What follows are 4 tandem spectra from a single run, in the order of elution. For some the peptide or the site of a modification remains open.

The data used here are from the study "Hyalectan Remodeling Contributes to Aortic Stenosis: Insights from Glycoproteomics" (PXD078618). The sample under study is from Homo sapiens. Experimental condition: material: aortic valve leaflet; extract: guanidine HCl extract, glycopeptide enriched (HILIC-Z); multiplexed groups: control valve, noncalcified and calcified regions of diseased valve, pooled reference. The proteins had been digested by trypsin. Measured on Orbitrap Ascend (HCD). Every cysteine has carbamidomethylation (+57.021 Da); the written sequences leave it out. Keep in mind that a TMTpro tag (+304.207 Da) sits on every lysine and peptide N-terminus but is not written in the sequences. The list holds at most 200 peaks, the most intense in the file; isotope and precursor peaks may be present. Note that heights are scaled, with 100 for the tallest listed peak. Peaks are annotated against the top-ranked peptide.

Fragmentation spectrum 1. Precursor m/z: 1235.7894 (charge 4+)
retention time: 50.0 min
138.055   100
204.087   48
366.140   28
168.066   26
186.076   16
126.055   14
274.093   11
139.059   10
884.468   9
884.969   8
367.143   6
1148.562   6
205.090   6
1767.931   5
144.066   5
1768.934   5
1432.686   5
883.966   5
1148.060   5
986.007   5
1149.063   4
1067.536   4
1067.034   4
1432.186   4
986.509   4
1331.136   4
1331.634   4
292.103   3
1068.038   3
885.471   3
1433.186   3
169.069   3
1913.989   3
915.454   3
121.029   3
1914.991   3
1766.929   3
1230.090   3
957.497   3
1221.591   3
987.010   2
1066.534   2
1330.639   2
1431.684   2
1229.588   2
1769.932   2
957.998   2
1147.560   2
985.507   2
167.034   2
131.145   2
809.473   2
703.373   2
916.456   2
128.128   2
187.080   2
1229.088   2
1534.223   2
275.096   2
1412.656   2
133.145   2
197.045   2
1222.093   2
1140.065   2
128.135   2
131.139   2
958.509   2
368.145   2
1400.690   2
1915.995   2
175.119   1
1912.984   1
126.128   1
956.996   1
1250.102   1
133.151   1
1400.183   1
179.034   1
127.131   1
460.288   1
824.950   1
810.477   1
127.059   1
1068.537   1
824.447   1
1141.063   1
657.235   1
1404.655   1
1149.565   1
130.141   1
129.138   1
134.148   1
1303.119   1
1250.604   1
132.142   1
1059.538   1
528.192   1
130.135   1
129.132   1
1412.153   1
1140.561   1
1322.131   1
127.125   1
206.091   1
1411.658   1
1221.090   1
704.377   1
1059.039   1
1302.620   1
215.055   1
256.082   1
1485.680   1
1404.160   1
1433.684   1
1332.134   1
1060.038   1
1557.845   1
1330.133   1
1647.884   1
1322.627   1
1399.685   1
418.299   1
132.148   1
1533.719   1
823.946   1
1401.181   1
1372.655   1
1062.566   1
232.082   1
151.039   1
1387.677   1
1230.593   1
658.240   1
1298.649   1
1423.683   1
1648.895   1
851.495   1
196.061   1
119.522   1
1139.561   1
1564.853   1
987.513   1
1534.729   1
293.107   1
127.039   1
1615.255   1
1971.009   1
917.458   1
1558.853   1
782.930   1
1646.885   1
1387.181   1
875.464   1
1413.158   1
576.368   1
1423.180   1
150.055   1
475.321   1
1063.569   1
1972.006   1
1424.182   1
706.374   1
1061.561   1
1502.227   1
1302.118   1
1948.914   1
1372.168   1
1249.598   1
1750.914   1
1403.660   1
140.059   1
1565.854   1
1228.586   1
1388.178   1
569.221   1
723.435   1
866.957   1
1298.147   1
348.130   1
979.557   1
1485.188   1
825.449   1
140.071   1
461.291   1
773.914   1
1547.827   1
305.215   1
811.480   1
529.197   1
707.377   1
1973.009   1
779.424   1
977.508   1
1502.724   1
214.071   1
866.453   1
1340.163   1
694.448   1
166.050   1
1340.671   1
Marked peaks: no ion series assigned
Rank 1: not identified
Precursor neutral mass: 4939.128 Da

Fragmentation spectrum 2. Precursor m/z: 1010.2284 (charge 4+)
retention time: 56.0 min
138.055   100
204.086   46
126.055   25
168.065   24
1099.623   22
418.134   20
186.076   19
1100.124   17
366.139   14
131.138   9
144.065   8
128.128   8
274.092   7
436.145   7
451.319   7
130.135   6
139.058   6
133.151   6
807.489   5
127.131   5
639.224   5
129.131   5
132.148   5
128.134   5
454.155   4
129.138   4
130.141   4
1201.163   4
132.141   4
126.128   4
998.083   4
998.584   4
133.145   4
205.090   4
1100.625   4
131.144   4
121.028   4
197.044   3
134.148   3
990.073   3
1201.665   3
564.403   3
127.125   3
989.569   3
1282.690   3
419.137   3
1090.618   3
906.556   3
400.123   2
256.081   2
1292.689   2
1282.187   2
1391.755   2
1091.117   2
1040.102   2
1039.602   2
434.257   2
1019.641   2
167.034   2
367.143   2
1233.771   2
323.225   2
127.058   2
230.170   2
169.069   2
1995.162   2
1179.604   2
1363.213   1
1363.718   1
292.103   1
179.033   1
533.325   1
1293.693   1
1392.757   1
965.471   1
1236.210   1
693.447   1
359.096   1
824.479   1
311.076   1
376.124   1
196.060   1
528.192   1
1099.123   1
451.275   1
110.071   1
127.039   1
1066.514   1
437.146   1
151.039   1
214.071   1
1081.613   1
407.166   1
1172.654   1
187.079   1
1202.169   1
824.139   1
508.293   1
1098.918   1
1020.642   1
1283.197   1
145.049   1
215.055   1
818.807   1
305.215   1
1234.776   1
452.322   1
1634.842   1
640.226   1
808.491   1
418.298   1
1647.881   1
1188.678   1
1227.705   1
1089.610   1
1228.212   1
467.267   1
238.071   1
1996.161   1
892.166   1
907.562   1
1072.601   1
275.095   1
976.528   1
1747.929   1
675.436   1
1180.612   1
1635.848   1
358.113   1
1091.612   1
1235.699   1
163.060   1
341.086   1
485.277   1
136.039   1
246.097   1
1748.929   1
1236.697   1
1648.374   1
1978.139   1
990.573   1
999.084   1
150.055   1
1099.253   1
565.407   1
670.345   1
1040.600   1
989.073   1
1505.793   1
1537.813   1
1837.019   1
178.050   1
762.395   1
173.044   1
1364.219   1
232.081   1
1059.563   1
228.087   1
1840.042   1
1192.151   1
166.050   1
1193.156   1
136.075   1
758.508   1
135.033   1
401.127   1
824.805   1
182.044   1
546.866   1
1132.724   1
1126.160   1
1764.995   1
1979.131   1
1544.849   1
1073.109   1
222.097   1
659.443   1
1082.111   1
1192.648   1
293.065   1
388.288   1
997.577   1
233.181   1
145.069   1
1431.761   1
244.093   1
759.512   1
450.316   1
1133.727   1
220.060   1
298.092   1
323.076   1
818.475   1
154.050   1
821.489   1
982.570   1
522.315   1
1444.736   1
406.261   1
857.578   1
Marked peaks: 451.32 y1 +K, 564.40 y2 +L, 693.45 y3 +E, 807.49 y4 +N, 906.56 y5 +V, 1019.64 y6 +L, 1233.77 y8 +TL, 434.26 b1 +E, 533.33 b2 +V, 675.44 y3-H2O, 138.06 HexNAc fragment oxonium, 144.07 HexNAc fragment oxonium, 168.07 HexNAc-2H2O oxonium, 186.08 HexNAc-H2O oxonium, 204.09 HexNAc oxonium, 274.09 NeuAc-H2O oxonium, 292.10 NeuAc oxonium, 366.14 HexHexNAc oxonium, 528.19 Hex2HexNAc oxonium, 998.08 Y0 2+, 1099.62 Y1 2+, 1201.16 Y2 2+, 1282.19 Y3 2+, 1363.21 Y4 2+, 1995.16 Y0, 244.09 int(NE), 305.22 intact tag, 126.13 reporter ion, 127.13 reporter ion, 127.13 reporter ion, 128.13 reporter ion, 128.13 reporter ion, 129.13 reporter ion, 129.14 reporter ion, 130.14 reporter ion, 130.14 reporter ion, 131.14 reporter ion, 131.14 reporter ion, 132.14 reporter ion, 132.15 reporter ion, 133.15 reporter ion, 133.15 reporter ion, 134.15 reporter ion, 139.06 HexNAc fragment oxonium M+1, 145.07 HexNAc fragment oxonium M+1, 169.07 HexNAc-2H2O oxonium M+1, 187.08 HexNAc-H2O oxonium M+1, 205.09 HexNAc oxonium M+1, 275.10 NeuAc-H2O oxonium M+1, 367.14 HexHexNAc oxonium M+1, 452.32 y1 M+1, 565.41 y2 M+1, 808.49 y4 M+1, 907.56 y5 M+1, 998.58 Y0 2+ M+1, 999.08 Y0 2+ M+2, 1020.64 y6 M+1, 1100.12 Y1 2+ M+1, 1100.63 Y1 2+ M+2, 1201.67 Y2 2+ M+1, 1202.17 Y2 2+ M+2, 1234.78 y8 M+1, 1282.69 Y3 2+ M+1, 1283.20 Y3 2+ M+2, 1363.72 Y4 2+ M+1, 1364.22 Y4 2+ M+2, 1996.16 Y0 M+1
Rank 1: EVNDTLLVNELK carrying about 2043 Da of N-glycan of unsettled composition (90%)
Precursor neutral mass: 4036.884 Da

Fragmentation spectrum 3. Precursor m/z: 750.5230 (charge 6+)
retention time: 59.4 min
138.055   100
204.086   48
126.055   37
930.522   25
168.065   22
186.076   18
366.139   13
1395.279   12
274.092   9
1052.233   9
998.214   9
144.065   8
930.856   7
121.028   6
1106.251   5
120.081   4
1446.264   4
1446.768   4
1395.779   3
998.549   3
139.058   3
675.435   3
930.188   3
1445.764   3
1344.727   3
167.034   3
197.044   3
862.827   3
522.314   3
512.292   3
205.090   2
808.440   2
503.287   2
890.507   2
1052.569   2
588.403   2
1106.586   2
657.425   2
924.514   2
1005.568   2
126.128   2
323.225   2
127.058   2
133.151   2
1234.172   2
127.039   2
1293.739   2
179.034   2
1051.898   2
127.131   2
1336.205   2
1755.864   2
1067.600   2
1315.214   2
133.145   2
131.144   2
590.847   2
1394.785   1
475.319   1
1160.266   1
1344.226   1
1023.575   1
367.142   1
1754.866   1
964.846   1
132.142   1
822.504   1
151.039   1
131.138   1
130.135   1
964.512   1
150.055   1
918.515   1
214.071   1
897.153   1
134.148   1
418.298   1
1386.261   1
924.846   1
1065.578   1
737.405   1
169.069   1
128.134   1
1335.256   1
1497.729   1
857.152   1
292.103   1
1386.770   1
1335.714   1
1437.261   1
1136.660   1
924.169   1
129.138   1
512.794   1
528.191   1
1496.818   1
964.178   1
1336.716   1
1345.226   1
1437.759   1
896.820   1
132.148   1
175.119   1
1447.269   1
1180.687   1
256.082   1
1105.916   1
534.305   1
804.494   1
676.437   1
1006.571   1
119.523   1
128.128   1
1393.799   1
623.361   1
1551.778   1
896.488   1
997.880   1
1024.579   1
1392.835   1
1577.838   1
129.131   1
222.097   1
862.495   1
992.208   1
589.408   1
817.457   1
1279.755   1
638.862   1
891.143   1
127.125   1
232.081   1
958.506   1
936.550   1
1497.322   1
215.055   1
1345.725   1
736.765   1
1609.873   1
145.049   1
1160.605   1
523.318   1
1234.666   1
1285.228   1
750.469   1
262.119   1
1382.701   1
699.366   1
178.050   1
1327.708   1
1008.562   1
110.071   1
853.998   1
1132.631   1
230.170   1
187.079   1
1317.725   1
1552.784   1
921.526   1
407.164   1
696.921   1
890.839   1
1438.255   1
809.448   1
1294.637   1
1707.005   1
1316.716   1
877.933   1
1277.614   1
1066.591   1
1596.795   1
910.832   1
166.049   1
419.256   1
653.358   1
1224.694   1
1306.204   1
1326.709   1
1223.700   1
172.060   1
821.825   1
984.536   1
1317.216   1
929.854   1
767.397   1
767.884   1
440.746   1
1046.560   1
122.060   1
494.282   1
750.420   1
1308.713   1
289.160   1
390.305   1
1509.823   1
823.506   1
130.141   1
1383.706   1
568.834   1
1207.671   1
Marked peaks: 522.31 y4, 737.41 y6 +NT, 808.44 y7 +A, 1065.58 y10 +GSL, 418.30 b1 +L, 475.32 b2 +G, 588.40 b3 +L, 675.44 b4 +S, 822.50 b5 +F, 1023.58 b7 +NS, 1136.66 b8 +I, 657.43 b4-H2O, 1005.57 b7-H2O, 138.06 HexNAc fragment oxonium, 144.07 HexNAc fragment oxonium, 168.07 HexNAc-2H2O oxonium, 186.08 HexNAc-H2O oxonium, 204.09 HexNAc oxonium, 366.14 HexHexNAc oxonium, 1344.23 Y0 2+, 1445.76 Y1 2+, 262.12 int(FN), 120.08 immonium F, 126.13 reporter ion, 127.13 reporter ion, 127.13 reporter ion, 128.13 reporter ion, 128.13 reporter ion, 129.13 reporter ion, 129.14 reporter ion, 130.14 reporter ion, 130.14 reporter ion, 131.14 reporter ion, 131.14 reporter ion, 132.14 reporter ion, 132.15 reporter ion, 133.15 reporter ion, 133.15 reporter ion, 134.15 reporter ion, 139.06 HexNAc fragment oxonium M+1, 169.07 HexNAc-2H2O oxonium M+1, 187.08 HexNAc-H2O oxonium M+1, 205.09 HexNAc oxonium M+1, 367.14 HexHexNAc oxonium M+1, 523.32 y4 M+1, 589.41 b3 M+1, 676.44 b4 M+1, 809.45 y7 M+1, 823.51 b5 M+1, 1006.57 b7-H2O M+1, 1024.58 b7 M+1, 1066.59 y10 M+1, 1344.73 Y0 2+ M+1, 1345.23 Y0 2+ M+2, 1345.73 Y0 2+ M+3, 1446.26 Y1 2+ M+1, 1446.77 Y1 2+ M+2, 1447.27 Y1 2+ M+3
Rank 1: LGLSFNSISAVDNGSLANTPHLR, glycosylated (about 1810 Da of glycan, composition uncertain), taking the precursor as the M+1 isotope peak (90%)
Precursor neutral mass: 4497.094 Da

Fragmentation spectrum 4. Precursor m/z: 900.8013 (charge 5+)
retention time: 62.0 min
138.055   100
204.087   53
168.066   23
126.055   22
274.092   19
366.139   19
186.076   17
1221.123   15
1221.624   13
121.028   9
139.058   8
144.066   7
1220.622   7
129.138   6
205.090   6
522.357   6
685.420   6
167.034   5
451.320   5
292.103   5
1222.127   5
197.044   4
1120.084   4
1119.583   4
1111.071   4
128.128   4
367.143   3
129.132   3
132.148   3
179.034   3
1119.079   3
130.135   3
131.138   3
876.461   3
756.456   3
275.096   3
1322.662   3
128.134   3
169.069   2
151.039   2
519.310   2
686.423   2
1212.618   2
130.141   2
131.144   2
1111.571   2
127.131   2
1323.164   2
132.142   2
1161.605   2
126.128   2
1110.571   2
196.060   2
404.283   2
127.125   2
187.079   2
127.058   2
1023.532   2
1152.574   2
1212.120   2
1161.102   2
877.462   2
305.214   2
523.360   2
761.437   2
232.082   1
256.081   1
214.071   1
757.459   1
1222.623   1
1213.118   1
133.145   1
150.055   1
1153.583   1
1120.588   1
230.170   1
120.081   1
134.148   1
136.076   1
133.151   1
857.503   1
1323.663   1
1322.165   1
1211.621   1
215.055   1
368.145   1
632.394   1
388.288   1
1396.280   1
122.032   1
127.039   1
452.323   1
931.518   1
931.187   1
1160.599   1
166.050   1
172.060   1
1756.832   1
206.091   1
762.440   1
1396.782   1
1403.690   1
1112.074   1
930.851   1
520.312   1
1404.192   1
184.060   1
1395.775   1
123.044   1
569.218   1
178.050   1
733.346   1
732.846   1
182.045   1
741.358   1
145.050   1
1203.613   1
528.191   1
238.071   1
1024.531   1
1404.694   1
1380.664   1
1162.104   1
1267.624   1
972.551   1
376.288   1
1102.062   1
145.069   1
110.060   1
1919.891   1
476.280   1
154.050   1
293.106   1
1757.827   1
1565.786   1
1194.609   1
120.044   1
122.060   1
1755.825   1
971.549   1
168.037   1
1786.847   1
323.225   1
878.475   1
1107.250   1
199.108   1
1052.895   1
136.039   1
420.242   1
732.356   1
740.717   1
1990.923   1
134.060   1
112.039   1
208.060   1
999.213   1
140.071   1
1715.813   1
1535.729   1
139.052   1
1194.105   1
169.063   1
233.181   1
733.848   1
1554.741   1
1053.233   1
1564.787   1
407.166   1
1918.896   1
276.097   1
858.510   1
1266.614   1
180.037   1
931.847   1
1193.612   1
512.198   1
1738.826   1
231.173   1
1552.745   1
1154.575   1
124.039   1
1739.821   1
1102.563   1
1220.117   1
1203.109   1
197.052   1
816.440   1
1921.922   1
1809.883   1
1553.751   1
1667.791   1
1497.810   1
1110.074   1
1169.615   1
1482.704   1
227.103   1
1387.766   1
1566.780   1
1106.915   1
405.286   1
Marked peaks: 451.32 y1 +K, 522.36 y2 +A, 685.42 y3 +Y, 756.46 y4 +A, 857.50 y5 +T, 404.28 b1 +V, 519.31 b2 +D, 761.44 b4 +LE, 876.46 b5 +D, 1023.53 b6 +F, 1152.57 b7 +E, 138.06 HexNAc fragment oxonium, 144.07 HexNAc fragment oxonium, 168.07 HexNAc-2H2O oxonium, 186.08 HexNAc-H2O oxonium, 204.09 HexNAc oxonium, 274.09 NeuAc-H2O oxonium, 292.10 NeuAc oxonium, 366.14 HexHexNAc oxonium, 1119.08 Y0 2+, 1220.62 Y1 2+, 1322.17 Y2 2+, 120.08 immonium F, 136.08 immonium Y, 305.21 intact tag, 126.13 reporter ion, 127.13 reporter ion, 127.13 reporter ion, 128.13 reporter ion, 128.13 reporter ion, 129.13 reporter ion, 129.14 reporter ion, 130.14 reporter ion, 130.14 reporter ion, 131.14 reporter ion, 131.14 reporter ion, 132.14 reporter ion, 132.15 reporter ion, 133.15 reporter ion, 133.15 reporter ion, 134.15 reporter ion, 139.06 HexNAc fragment oxonium M+1, 145.07 HexNAc fragment oxonium M+1, 169.07 HexNAc-2H2O oxonium M+1, 187.08 HexNAc-H2O oxonium M+1, 205.09 HexNAc oxonium M+1, 206.09 HexNAc oxonium M+2, 275.10 NeuAc-H2O oxonium M+1, 276.10 NeuAc-H2O oxonium M+2, 293.11 NeuAc oxonium M+1, 367.14 HexHexNAc oxonium M+1, 368.15 HexHexNAc oxonium M+2, 405.29 b1 M+1, 452.32 y1 M+1, 520.31 b2 M+1, 523.36 y2 M+1, 686.42 y3 M+1, 757.46 y4 M+1, 762.44 b4 M+1, 858.51 y5 M+1, 877.46 b5 M+1, 1024.53 b6 M+1, 1119.58 Y0 2+ M+1, 1120.08 Y0 2+ M+2, 1120.59 Y0 2+ M+3, 1153.58 b7 M+1, 1221.12 Y1 2+ M+1, 1221.62 Y1 2+ M+2, 1222.13 Y1 2+ M+3, 1322.66 Y2 2+ M+1, 1323.16 Y2 2+ M+2, 1323.66 Y2 2+ M+3
Rank 1: VDLEDFENNTAYAK plus an N-glycan near 2263 Da; its composition is open (90%)
Precursor neutral mass: 4498.970 Da